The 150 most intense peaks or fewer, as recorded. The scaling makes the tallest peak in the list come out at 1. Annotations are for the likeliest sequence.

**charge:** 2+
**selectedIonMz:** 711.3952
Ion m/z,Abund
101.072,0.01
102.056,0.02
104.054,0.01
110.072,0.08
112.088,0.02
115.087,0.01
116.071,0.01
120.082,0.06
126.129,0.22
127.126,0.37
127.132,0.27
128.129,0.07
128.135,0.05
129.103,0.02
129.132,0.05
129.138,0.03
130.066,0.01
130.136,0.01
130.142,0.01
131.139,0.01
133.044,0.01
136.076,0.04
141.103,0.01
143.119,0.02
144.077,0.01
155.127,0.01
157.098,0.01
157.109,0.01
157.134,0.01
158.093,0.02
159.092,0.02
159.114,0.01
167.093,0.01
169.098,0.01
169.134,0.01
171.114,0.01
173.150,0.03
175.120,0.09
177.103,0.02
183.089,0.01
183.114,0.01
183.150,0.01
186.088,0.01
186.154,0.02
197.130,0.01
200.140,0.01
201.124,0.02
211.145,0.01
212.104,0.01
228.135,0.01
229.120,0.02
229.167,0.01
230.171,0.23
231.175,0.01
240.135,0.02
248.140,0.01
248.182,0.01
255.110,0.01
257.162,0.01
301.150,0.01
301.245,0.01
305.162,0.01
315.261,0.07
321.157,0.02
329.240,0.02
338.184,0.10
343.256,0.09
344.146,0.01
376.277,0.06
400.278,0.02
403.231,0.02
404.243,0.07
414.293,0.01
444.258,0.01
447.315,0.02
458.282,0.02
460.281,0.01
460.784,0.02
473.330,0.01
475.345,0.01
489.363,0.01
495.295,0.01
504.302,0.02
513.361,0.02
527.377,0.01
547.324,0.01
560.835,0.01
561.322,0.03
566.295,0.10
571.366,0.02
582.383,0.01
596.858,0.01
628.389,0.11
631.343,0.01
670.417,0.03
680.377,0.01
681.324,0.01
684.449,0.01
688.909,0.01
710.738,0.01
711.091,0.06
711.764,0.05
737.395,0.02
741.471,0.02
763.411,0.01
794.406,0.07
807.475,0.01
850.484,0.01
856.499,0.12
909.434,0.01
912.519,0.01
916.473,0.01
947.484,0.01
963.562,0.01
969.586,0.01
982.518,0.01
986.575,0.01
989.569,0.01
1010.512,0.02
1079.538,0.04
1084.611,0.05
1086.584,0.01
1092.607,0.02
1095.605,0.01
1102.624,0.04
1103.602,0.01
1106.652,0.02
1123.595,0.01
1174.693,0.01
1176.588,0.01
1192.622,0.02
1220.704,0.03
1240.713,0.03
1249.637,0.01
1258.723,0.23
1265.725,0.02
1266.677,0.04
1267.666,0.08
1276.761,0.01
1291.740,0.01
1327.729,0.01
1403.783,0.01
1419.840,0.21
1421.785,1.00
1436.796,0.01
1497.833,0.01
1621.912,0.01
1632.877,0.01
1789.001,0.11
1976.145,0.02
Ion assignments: {"338.18": "y2 +RY", "566.30": "y4 +LD", "681.32": "y5 +D", "794.41": "y6 +I", "909.43": "y7 +D", "1079.54": "y9 +GI", "343.26": "b1 +(tmt)-L", "400.28": "b2 +G", "513.36": "b3 +I", "628.39": "b4 +D", "741.47": "b5 +I", "856.50": "b6 +D", "969.59": "b7 +L", "1084.61": "b8 +D", "1240.71": "b9 +R", "321.16": "y2-NH3", "315.26": "a1", "1421.79": "precursor", "344.15": "internal DID", "112.09": "Imm-R-NH3", "136.08": "Imm-Y", "230.17": "cleaved tag", "126.13": "reporter ion", "127.13": "reporter ion", "127.13": "reporter ion", "128.13": "reporter ion", "128.14": "reporter ion", "129.13": "reporter ion", "129.14": "reporter ion", "130.14": "reporter ion", "130.14": "reporter ion", "131.14": "reporter ion", "231.18": "cleaved tag iso1"}
Candidate sequences: {"(tmt)-LGIDIDLDRY": "99%"}
PTMs: a TMT 6/10/11-plex tag on the N-terminus; Molecular formula: C61[13C]4H105N14[15N]O20; Backbone bonds with an ion: 9 of 9; Protein: DNA-directed RNA polymerase subunit beta (rpoB, Q0K606); Protein positions: 1359-1368; Cleavage: one end was not made by the enzyme

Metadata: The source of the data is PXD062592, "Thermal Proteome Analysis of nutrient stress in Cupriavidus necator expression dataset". Derived from Cupriavidus necator H16. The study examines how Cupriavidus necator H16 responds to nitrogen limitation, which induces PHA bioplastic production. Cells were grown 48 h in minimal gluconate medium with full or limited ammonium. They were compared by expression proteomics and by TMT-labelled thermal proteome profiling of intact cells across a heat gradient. The sample: strain: H16; material: cells. The proteins underwent trypsin digestion. MS instrument: Q Exactive. Multiply charged fragments may be listed at their singly charged m/z, since the data were charge-deconvoluted.